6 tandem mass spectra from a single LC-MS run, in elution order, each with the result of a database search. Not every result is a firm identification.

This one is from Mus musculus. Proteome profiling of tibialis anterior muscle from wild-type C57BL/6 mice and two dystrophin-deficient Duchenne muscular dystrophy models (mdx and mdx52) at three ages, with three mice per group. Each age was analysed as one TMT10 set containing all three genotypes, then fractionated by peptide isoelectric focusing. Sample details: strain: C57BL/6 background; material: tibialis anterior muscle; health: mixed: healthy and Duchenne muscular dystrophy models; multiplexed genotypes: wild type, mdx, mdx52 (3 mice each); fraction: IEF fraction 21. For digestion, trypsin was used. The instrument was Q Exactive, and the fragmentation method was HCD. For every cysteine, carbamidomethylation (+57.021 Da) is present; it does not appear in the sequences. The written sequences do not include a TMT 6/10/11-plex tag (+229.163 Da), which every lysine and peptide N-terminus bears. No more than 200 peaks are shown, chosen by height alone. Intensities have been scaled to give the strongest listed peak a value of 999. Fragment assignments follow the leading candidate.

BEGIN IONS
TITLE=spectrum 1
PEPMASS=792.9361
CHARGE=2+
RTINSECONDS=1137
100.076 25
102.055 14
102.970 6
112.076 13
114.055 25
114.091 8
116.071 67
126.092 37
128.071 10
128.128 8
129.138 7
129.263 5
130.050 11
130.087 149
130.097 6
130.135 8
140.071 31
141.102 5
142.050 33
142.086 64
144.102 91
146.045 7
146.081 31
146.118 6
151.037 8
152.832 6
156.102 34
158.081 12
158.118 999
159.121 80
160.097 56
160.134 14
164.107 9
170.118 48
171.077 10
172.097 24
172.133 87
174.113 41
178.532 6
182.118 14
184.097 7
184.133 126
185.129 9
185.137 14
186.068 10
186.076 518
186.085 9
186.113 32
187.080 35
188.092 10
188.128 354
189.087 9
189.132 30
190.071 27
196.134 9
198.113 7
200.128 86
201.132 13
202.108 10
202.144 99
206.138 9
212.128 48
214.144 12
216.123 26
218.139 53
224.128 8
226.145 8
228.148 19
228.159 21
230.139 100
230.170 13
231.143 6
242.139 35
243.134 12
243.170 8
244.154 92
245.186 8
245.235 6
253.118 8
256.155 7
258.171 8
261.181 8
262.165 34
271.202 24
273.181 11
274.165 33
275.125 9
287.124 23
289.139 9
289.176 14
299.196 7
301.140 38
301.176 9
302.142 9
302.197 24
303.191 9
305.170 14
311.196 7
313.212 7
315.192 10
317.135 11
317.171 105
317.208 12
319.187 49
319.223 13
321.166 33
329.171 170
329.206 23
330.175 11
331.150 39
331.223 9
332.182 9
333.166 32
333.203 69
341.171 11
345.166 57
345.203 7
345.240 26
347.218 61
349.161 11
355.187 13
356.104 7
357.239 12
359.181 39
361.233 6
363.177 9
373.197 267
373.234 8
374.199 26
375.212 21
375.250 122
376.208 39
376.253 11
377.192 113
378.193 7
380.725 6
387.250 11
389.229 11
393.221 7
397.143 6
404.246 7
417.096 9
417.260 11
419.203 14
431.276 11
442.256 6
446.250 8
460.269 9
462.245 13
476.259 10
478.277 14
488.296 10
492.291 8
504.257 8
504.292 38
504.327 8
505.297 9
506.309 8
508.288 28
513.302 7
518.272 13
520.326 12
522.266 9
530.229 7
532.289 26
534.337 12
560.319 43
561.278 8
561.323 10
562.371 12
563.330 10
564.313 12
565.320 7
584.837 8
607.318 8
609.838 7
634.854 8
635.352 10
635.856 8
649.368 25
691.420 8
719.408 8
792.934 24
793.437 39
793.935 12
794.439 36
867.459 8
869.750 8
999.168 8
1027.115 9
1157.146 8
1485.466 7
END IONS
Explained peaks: nothing assigned
Likeliest peptide: no peptide assigned

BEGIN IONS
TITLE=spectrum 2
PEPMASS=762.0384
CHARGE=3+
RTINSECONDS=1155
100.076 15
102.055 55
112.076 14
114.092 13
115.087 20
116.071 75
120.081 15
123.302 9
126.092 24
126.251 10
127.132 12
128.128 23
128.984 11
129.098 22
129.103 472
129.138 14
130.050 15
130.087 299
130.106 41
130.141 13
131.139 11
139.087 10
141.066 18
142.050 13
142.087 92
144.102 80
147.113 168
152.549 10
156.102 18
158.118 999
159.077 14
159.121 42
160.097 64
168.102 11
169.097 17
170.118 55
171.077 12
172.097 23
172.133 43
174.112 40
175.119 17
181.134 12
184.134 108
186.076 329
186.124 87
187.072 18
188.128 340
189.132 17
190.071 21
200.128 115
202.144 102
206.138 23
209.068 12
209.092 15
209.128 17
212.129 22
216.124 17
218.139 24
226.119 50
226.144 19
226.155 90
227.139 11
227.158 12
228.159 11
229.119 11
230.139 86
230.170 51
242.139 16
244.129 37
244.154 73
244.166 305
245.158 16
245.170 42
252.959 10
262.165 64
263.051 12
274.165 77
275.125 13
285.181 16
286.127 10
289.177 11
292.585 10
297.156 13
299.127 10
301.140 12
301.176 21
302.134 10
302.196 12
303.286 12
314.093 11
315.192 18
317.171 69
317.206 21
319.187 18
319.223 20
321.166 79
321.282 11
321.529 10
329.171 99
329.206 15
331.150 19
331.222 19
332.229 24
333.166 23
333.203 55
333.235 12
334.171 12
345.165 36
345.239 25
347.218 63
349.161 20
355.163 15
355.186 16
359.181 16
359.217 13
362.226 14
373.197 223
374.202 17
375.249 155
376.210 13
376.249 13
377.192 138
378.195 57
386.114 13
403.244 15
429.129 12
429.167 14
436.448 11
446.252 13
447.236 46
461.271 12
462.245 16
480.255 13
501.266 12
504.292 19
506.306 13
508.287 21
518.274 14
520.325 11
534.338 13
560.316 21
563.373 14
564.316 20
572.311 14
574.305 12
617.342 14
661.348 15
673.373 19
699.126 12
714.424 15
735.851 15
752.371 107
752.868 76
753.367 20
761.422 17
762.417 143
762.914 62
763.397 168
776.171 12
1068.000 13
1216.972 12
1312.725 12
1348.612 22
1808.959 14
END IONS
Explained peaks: nothing assigned
Likeliest peptide: no confident match

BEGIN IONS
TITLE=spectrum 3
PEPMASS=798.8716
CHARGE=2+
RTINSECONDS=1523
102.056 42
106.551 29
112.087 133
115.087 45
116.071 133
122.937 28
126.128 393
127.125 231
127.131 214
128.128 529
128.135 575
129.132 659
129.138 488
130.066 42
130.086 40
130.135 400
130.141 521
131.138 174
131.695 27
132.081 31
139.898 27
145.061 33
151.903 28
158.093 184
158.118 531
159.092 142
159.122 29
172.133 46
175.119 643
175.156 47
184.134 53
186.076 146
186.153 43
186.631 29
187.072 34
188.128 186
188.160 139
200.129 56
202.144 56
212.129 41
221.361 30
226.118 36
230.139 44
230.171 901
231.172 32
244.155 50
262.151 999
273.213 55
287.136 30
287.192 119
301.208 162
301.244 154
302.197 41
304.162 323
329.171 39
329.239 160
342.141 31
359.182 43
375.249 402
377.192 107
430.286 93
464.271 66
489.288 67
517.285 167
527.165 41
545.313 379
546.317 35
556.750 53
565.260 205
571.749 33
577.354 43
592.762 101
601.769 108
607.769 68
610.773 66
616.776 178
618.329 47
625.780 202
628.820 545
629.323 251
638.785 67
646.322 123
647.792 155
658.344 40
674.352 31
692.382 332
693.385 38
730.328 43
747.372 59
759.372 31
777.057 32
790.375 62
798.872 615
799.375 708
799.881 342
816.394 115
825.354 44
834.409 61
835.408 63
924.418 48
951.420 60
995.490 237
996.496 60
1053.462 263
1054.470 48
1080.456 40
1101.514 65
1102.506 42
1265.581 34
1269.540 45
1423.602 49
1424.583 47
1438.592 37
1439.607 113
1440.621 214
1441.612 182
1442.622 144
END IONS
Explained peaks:
175.119 → y1 +R
304.162 → y2 +E
951.420 → y8
1080.456 → y9 +E
287.192 → b1 +G
517.285 → b3 +TE
646.322 → b4 +E
747.372 → b5 +T
834.409 → b6 +S
158.093 → y1-NH3
287.136 → y2-NH3
816.394 → b6-H2O
489.288 → a3
618.329 → a4
798.872 → prec^2
102.056 → immonium E
112.087 → immonium R-NH3
159.092 → immonium W
230.171 → tag ion
126.128 → tag reporter
127.125 → tag reporter
127.131 → tag reporter
128.128 → tag reporter
128.135 → tag reporter
129.132 → tag reporter
129.138 → tag reporter
130.135 → tag reporter
130.141 → tag reporter
131.138 → tag reporter
231.172 → tag ion isotope
799.375 → prec^2 isotope
799.881 → prec^2 2nd isotope
835.408 → b6 isotope
Likeliest peptide: GTEETSWSGEER
Probability: 0.85
Other candidates: other (0.15)

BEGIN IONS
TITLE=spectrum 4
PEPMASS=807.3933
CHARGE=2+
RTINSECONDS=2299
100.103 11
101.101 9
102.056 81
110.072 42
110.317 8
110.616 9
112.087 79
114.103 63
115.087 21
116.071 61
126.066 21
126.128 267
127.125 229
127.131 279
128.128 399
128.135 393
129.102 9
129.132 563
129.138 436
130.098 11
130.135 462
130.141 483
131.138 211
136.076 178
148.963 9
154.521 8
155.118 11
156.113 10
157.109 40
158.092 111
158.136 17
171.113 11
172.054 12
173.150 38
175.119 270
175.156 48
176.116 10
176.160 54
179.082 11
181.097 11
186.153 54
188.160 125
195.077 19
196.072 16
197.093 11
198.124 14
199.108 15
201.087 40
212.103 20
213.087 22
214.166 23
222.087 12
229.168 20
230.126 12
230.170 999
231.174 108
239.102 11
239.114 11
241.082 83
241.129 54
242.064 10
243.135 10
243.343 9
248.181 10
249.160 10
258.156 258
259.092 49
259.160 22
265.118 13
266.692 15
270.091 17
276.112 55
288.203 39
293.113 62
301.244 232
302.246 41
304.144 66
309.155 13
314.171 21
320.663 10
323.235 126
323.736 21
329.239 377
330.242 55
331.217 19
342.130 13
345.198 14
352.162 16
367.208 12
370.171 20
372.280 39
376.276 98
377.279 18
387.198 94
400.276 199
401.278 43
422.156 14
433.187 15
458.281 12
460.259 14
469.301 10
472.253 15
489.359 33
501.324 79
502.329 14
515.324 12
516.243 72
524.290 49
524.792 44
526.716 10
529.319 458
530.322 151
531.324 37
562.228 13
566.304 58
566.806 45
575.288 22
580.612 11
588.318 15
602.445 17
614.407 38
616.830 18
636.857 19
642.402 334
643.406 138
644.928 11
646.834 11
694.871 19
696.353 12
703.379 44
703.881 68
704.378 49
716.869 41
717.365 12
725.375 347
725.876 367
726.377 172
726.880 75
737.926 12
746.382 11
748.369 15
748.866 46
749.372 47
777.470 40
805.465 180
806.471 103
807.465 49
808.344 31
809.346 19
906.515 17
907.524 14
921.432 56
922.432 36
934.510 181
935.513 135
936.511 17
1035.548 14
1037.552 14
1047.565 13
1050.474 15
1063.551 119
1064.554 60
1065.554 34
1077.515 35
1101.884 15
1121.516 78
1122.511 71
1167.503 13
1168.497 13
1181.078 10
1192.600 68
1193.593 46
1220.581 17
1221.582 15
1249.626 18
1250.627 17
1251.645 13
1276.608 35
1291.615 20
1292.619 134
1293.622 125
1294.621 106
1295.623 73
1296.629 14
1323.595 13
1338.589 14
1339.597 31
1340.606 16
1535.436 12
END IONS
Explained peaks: nothing assigned
Likeliest peptide: unassigned

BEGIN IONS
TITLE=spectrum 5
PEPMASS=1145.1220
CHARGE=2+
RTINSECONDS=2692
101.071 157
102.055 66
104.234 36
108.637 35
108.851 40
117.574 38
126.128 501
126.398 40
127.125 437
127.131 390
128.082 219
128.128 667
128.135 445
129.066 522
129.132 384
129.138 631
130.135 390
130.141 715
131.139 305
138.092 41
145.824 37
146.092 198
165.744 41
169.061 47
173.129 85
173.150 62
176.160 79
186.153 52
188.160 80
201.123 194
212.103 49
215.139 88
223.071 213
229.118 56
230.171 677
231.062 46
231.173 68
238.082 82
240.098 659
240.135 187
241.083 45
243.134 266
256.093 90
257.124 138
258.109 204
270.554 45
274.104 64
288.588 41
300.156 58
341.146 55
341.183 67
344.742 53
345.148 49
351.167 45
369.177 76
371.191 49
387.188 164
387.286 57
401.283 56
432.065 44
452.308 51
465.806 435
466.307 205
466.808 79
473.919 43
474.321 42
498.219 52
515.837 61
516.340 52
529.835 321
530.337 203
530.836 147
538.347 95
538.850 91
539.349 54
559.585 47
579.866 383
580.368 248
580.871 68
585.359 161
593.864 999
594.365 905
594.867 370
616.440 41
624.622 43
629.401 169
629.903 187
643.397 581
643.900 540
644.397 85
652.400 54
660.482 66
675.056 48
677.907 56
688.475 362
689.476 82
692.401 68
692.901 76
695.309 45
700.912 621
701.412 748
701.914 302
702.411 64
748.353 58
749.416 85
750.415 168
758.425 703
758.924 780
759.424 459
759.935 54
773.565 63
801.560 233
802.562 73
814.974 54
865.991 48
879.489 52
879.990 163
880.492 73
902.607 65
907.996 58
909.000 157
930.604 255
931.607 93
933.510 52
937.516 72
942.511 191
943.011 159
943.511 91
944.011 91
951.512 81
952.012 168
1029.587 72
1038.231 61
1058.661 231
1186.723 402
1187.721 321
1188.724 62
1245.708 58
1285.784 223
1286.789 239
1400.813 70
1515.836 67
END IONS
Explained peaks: nothing assigned
Likeliest peptide: none found

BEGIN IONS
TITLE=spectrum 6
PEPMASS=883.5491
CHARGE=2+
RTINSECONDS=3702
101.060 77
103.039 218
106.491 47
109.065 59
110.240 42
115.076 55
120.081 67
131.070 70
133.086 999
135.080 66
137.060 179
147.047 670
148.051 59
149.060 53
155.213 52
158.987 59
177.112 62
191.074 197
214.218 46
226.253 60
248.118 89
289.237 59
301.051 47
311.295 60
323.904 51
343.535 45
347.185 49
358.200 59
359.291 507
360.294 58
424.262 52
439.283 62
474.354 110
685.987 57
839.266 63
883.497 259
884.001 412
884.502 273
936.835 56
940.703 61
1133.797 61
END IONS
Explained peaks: nothing assigned
Likeliest peptide: no reliable match